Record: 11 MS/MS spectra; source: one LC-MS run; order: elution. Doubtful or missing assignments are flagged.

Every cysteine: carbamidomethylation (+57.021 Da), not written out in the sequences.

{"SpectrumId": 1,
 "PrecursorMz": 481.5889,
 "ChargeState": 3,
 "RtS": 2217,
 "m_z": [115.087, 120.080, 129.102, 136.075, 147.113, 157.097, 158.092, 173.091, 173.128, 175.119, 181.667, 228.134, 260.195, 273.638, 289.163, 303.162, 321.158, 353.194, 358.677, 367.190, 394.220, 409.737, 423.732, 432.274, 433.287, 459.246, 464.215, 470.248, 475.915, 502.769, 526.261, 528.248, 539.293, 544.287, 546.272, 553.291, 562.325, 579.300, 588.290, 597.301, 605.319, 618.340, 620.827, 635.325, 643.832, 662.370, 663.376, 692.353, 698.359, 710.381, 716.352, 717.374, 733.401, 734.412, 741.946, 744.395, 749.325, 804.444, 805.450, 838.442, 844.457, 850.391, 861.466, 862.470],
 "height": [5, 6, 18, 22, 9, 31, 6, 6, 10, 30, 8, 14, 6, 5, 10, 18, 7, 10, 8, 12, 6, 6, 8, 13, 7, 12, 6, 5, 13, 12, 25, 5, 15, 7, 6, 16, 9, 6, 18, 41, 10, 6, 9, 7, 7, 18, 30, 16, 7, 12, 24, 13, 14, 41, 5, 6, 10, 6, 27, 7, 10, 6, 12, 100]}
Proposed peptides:
* RRYEQIASTYR | confident
Modified residues: none
Formula: C62H99N21O19
Cleavages seen: 8 of 10
Measured neutral mass: 1441.745 Da
Residues the ladder does not order: R2-E4
Marked peaks: y1 (175.119); y4 (526.261); y5 (597.301); y6 (710.381); y7 (838.442); y10²⁺ (643.832); b4 (605.319); b4²⁺ (303.162); b5²⁺ (367.190); b6²⁺ (423.732); b7²⁺ (459.246); b8²⁺ (502.769); b9²⁺ (553.291); y1-NH3 (158.092); y2-NH3 (321.158); b4-NH3 (588.290); b5-NH3 (716.352); b5-NH3²⁺ (358.677); b9-H2O²⁺ (544.287); precursor-NH3³⁺ (475.915); immonium Y (136.075)
Probably co-isolated: VGAATETALK (2+, m/z 480.77): y1 (147.113); b2 (157.097); b3 (228.134); y2 (260.195); y6 (662.370); y8 (804.444); y9 (861.466)

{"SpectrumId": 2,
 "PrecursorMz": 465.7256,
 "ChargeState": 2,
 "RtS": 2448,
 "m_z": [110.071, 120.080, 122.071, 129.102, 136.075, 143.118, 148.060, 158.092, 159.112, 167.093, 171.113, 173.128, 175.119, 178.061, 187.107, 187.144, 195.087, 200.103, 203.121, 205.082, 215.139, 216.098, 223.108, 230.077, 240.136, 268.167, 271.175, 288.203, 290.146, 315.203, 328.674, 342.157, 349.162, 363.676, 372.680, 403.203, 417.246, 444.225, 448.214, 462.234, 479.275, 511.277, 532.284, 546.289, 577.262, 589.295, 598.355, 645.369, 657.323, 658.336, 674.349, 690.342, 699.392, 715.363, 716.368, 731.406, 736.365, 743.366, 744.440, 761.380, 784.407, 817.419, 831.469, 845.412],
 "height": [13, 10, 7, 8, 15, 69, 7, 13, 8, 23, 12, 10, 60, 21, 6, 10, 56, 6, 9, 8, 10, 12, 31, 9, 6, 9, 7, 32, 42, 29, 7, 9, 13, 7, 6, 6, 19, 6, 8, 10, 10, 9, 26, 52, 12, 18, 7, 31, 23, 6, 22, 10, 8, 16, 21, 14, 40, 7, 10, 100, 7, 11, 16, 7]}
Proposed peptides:
* GHFALDDR | confident
Modified residues: none
Formula: C40H59N13O13
Cleavages seen: 4 of 7
Measured neutral mass: 929.437 Da
Residues the ladder does not order: G1-H2, A4-D6
Marked peaks: y1 (175.119); y2 (290.146); y5 (589.295); y6 (736.365); b2 (195.087); b3 (342.157); y1-NH3 (158.092); a2 (167.093); immonium H (110.071); immonium F (120.080)

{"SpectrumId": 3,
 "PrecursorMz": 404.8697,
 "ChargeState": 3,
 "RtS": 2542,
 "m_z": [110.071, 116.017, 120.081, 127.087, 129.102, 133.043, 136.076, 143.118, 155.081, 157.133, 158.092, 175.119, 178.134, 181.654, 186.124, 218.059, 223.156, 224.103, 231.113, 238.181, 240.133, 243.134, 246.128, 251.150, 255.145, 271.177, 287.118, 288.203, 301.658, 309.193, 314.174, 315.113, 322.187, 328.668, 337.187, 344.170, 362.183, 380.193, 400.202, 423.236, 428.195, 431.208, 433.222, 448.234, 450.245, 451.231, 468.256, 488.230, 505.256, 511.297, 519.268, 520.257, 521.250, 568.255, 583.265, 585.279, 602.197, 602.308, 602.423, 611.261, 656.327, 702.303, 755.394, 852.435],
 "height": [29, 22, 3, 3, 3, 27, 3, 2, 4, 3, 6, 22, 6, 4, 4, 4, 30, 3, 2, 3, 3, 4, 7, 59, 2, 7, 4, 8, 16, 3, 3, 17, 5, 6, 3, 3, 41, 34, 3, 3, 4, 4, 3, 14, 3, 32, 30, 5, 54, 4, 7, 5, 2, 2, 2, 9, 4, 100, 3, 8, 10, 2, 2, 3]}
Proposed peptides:
* NVM[+15.9949]PVHGTWR | fairly confident
Modified residues: oxidation on M3
Formula: C53H81N17O14S
Cleavages seen: 4 of 9
Measured neutral mass: 1211.587 Da
Residues the ladder does not order: N1-P4, G7-W9
Marked peaks: y1 (175.119); y4 (519.268); y5 (656.327); y5²⁺ (328.668); y6 (755.394); y1-NH3 (158.092); y2-NH3 (344.170); a2 (186.124); immonium H (110.071)
Probably co-isolated: HLEACPGCLR (3+, m/z 404.86): b2 (251.150); y2 (288.203); b3 (380.193); y3 (448.234); b4 (451.231); y4 (505.256); y5 (602.308); b5 (611.261)

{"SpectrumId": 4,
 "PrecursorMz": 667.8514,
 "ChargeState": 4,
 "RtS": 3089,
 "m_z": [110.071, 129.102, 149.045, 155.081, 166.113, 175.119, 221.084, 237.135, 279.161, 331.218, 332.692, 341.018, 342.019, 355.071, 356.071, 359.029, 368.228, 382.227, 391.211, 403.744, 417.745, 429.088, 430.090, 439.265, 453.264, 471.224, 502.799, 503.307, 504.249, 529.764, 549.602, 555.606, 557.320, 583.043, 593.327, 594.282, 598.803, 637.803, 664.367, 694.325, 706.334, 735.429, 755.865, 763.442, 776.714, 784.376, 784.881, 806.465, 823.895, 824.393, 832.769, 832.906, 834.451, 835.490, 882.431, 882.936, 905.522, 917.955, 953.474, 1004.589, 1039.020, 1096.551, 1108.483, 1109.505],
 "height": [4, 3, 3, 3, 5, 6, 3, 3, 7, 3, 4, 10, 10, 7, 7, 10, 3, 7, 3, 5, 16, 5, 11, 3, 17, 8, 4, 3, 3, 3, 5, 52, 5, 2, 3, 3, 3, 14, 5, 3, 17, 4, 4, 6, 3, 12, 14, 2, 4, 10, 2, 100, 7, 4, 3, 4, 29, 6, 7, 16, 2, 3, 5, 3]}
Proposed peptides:
* KIVHDAVAAVPGVHSESEGVEPERR | confident
Modified residues: none
Formula: C114H186N36O38
Cleavages seen: 15 of 24
Measured neutral mass: 2667.376 Da
Residues the ladder does not order: K1-V3, H4-A6, S17-E21, P22-E23
Marked peaks: y1 (175.119); y2 (331.218); y2²⁺ (166.113); y4 (557.320); y4²⁺ (279.161); y9²⁺ (529.764); y10²⁺ (594.282); y11²⁺ (637.803); y12²⁺ (706.334); y12³⁺ (471.224); y13²⁺ (755.865); y13³⁺ (504.249); y14²⁺ (784.376); y15²⁺ (832.906); y15³⁺ (555.606); y16²⁺ (882.431); y17²⁺ (917.955); y18²⁺ (953.474); y22³⁺ (776.714); b6²⁺ (332.692); b7 (763.442); b7²⁺ (382.227); b8²⁺ (417.745); b9 (905.522); b9²⁺ (453.264); b10 (1004.589); b10²⁺ (502.799); y15-H2O²⁺ (823.895); y15-NH3²⁺ (824.393); b22-NH3²⁺ (1096.551); internal PG (155.081); internal VH (237.135); internal PGVH (391.211); immonium H (110.071); y14²⁺ isotope (784.881); y16²⁺ isotope (882.936)

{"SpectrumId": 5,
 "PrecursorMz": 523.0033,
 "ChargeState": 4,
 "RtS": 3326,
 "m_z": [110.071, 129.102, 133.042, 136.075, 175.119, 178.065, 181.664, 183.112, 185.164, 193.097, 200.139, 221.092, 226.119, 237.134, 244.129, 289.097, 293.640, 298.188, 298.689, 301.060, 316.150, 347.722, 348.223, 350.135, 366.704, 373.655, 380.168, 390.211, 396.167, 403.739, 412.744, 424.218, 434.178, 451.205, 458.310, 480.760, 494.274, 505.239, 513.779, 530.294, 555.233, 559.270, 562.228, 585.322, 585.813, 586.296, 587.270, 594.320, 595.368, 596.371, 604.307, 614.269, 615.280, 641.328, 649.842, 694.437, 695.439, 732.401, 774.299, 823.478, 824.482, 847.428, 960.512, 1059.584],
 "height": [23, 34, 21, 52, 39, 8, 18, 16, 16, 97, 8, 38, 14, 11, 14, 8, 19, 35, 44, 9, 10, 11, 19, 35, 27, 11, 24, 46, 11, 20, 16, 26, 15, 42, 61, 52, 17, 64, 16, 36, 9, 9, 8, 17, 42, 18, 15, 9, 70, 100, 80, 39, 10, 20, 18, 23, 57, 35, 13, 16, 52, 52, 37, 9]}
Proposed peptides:
* NQHAYCQQVLDKVDTNR | confident
Modified residues: only the fixed ones
Formula: C86H137N29O30S
Cleavages seen: 13 of 16
Measured neutral mass: 2087.984 Da
Residues the ladder does not order: N1-H3, T15-N16
Marked peaks: y1 (175.119); y3 (390.211); y4 (505.239); y5 (604.307); y6 (732.401); y6²⁺ (366.704); y7 (847.428); y7²⁺ (424.218); y8 (960.512); y8²⁺ (480.760); y9 (1059.584); y9²⁺ (530.294); y10²⁺ (594.320); b3 (380.168); b4 (451.205); b5 (614.269); b6 (774.299); y5-H2O (586.296); y10-H2O²⁺ (585.322); y10-NH3²⁺ (585.813); y11-NH3²⁺ (649.842); b4-NH3 (434.178); internal DK (244.129); internal CQ (289.097); internal VDT (316.150); immonium H (110.071); immonium C(cam) (133.042); immonium Y (136.075)
Probably co-isolated: GYEVHGLIR (2+, m/z 522.29): b2 (221.092); b3 (350.135); y4 (458.310); y5 (595.368); y6 (694.437); y7 (823.478)

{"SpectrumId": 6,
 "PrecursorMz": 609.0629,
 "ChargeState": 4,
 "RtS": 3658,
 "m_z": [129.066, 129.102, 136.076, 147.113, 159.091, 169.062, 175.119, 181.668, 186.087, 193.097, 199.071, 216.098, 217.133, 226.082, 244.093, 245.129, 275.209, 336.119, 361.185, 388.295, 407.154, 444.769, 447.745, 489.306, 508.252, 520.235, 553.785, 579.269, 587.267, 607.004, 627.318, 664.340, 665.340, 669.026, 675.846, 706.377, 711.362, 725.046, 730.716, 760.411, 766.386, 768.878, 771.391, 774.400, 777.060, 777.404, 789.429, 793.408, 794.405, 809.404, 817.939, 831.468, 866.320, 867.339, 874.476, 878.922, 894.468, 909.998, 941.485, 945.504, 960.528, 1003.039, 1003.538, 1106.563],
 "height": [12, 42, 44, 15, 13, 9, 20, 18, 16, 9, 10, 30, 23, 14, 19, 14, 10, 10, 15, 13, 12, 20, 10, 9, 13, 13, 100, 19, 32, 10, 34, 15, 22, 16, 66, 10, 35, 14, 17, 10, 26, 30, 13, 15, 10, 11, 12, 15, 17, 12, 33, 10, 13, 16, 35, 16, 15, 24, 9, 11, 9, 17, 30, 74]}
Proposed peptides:
* NEGQWALGHREPLNANEELKK | confident
Modified residues: none
Formula: C105H165N33O34
Cleavages seen: 12 of 20
Measured neutral mass: 2432.222 Da
Residues the ladder does not order: N1-E2, G3-Q4, H9-L13, N16-E18
Marked peaks: y1 (147.113); y2 (275.209); y3 (388.295); y6 (760.411); y7 (831.468); y8 (945.504); y13²⁺ (789.429); y14²⁺ (817.939); y15²⁺ (874.476); y16²⁺ (909.998); y16³⁺ (607.004); y17²⁺ (1003.039); y17³⁺ (669.026); y19³⁺ (730.716); b2 (244.093); y1-H2O (129.102); b2-H2O (226.082); a2 (216.098); immonium W (159.091); y17²⁺ isotope (1003.538)

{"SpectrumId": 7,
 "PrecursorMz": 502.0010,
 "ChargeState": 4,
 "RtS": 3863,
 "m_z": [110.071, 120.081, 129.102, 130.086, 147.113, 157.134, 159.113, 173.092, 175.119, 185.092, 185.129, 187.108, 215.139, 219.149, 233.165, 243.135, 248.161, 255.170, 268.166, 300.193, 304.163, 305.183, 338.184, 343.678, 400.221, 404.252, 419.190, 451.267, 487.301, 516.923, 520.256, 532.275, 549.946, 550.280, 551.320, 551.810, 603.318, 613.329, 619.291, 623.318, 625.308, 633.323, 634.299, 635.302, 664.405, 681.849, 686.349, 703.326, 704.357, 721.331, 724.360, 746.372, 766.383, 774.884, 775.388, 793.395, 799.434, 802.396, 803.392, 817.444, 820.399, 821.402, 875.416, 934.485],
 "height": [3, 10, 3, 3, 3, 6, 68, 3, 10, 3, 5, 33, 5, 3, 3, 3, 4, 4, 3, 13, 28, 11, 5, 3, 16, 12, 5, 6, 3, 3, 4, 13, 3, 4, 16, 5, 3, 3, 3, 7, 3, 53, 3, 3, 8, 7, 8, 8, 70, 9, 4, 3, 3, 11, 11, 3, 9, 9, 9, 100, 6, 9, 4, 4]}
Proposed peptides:
* LEDVGEHRPTFTGDIYR | fairly confident
Modified residues: none
Formula: C88H133N25O29
Cleavages seen: 11 of 16
Measured neutral mass: 2003.975 Da
Residues the ladder does not order: L1-E2, R8-F11, G13-D14
Marked peaks: y1 (175.119); y2 (338.184); y3 (451.267); y5 (623.318); y6 (724.360); y10²⁺ (613.329); y11²⁺ (681.849); y12²⁺ (746.372); y13²⁺ (774.884); y13³⁺ (516.923); y14³⁺ (549.946); b2 (243.135); a2 (215.139); immonium H (110.071); immonium F (120.081); y14³⁺ isotope (550.280); y13²⁺ isotope (775.388)
Probably co-isolated: SVLATLDER (2+, m/z 502.28): b2 (187.108); b3 (300.193); y2 (304.163); y3 (419.190); y4 (532.275); y5 (633.323); y6 (704.357); y7 (817.444)

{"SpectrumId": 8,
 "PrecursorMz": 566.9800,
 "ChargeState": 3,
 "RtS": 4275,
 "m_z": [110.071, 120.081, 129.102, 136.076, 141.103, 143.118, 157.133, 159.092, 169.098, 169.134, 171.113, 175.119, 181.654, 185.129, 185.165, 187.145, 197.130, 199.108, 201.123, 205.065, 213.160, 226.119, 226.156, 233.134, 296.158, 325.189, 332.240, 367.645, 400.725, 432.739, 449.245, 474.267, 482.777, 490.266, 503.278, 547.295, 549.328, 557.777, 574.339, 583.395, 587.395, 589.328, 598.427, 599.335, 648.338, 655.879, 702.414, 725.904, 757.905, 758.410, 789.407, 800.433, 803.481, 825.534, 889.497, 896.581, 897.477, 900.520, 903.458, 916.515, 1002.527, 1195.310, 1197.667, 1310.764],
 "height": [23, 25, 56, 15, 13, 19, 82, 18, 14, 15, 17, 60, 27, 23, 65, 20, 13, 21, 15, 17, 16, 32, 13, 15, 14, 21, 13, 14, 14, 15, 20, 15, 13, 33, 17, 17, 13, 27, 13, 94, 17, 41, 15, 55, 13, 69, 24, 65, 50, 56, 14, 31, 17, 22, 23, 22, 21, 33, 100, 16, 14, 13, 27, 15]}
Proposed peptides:
* ALGM[+15.9949]LGDEANKPLVVR | fairly confident
Modified residues: oxidation on M4
Formula: C73H127N21O23S
Cleavages seen: 7 of 15
Measured neutral mass: 1697.918 Da
Residues the ladder does not order: A1-L2, G3-M4, G6-E8, N10-K11, P12-V15
Marked peaks: y1 (175.119); y5 (583.395); y7 (825.534); y8 (896.581); y11 (1197.667); y11²⁺ (599.335); y12²⁺ (655.879); y14²⁺ (757.905); b2 (185.129); y14-CH4SO²⁺ (725.904); b4-CH4SO (325.189); a2 (157.133); y14²⁺ isotope (758.410)

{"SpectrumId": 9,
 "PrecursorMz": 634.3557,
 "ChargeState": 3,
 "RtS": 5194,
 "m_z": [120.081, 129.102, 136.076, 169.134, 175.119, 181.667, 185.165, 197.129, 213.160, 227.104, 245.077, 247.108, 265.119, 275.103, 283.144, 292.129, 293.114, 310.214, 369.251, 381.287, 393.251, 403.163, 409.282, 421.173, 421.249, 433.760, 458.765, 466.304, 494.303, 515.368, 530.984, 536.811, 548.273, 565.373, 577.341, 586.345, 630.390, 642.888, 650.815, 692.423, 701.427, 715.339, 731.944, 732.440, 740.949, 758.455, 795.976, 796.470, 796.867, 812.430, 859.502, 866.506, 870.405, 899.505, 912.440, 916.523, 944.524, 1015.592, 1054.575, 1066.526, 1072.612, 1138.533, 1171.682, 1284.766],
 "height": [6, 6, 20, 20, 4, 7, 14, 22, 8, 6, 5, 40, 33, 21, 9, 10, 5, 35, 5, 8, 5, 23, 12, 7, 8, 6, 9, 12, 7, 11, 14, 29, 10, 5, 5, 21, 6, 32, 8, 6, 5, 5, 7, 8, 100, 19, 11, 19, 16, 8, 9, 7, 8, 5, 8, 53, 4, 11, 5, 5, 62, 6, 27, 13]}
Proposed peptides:
* EYQPVLVGVGTGADVLRK | confident
Modified residues: none
Formula: C85H141N23O26
Cleavages seen: 13 of 17
Measured neutral mass: 1900.045 Da
Residues the ladder does not order: E1-Y2, V15-K18
Marked peaks: y4 (515.368); y5 (630.390); y6 (701.427); y7 (758.455); y8 (859.502); y9 (916.523); y9²⁺ (458.765); y10 (1015.592); y11 (1072.612); y11²⁺ (536.811); y12 (1171.682); y12²⁺ (586.345); y13 (1284.766); y13²⁺ (642.888); y14²⁺ (692.423); y15²⁺ (740.949); y15³⁺ (494.303); b2 (293.114); b3 (421.173); y1-H2O (129.102); y8-H2O²⁺ (421.249); y9-NH3 (899.505); y12-H2O²⁺ (577.341); y15-H2O²⁺ (731.944); y15-NH3²⁺ (732.440); y16-H2O²⁺ (795.976); y16-NH3²⁺ (796.470); b2-H2O (275.103); b3-H2O (403.163); a2 (265.119); internal PV-CO (169.134); internal VL-CO (185.165); internal PV (197.129); internal VL (213.160); internal YQ (292.129); internal PVL (310.214); internal VLVG (369.251); internal PVLV (409.282); internal PVLVG (466.304); internal PVLVGV (565.373); immonium Y (136.076)

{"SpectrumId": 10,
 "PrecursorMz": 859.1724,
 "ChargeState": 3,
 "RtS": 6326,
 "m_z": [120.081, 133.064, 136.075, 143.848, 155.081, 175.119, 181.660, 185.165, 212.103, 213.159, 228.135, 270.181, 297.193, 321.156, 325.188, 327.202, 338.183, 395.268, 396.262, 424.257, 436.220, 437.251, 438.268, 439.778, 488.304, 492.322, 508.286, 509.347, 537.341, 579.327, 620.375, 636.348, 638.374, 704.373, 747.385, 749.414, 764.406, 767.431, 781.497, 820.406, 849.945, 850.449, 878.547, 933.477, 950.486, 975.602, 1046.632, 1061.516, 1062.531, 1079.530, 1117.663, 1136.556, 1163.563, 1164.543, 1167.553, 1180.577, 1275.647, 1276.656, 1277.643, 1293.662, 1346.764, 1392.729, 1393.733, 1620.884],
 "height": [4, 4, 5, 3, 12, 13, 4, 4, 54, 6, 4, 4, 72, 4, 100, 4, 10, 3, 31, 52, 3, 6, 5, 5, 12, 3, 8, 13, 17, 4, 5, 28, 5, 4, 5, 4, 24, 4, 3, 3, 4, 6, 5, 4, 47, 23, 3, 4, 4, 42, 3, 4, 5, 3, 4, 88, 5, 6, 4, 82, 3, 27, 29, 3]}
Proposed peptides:
* IVISIPQHGSIEAIAAPPPLPLVSR | fairly confident
Modified residues: none
Formula: C119H199N31O32
Cleavages seen: 7 of 24
Measured neutral mass: 2574.495 Da
Residues the ladder does not order: I1-V2, I3-I14, P19-S24
Marked peaks: y1 (175.119); y7 (781.497); y8 (878.547); y8²⁺ (439.778); y9 (975.602); y9²⁺ (488.304); y10 (1046.632); y11 (1117.663); b2 (213.159); b4-H2O (395.268); b10-NH3²⁺ (508.286); a2 (185.165)

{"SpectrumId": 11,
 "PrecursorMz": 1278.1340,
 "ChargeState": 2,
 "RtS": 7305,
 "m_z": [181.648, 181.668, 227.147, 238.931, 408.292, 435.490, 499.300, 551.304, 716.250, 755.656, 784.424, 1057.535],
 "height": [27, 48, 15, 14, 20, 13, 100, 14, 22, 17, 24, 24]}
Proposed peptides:
* DDEGGGNAVATILATLGTDVADPVQR | tentative
Measured neutral mass: 2554.253 Da
Marked peaks: y4 (499.300); y7 (784.424); y10 (1057.535); b8 (716.250)

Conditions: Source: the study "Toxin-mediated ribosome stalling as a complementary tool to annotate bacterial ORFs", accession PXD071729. Sample source (organism): Mycobacterium tuberculosis H37Rv. Digestion was done with trypsin. The spectra were recorded on Orbitrap Eclipse.